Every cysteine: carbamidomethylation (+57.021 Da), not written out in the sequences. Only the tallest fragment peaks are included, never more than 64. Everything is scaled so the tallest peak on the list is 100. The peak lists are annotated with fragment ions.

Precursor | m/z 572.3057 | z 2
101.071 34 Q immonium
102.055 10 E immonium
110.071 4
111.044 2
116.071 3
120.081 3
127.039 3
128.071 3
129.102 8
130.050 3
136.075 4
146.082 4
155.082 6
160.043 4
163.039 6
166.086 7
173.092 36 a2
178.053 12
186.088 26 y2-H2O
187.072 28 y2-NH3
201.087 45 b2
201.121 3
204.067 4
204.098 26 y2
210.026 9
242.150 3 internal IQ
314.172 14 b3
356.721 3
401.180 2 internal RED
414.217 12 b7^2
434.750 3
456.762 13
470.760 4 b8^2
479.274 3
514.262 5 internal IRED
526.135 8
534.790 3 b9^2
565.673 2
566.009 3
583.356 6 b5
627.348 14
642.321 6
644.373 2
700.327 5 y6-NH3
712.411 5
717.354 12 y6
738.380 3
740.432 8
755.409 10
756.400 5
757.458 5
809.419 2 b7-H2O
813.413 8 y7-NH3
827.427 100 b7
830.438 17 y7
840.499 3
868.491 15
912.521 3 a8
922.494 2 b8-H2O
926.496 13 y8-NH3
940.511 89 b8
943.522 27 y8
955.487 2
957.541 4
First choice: AELIREDIQG (99%)
Elemental formula: C48H82N14O18
Precursor error: +3.2 ppm
Matched intensity: 72%
Bonds covered: 7 of 9
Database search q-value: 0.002
Protein: Epidermal growth factor receptor kinase substrate 8-like protein 1 (EPS8L1, Q8TE68)

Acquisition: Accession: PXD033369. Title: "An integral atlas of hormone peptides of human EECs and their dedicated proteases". The sample was obtained from Homo sapiens. Sample details: genotype: CPE knockout. Protease treatment was omitted before the peptides were measured. MS used: Orbitrap Exploris 480.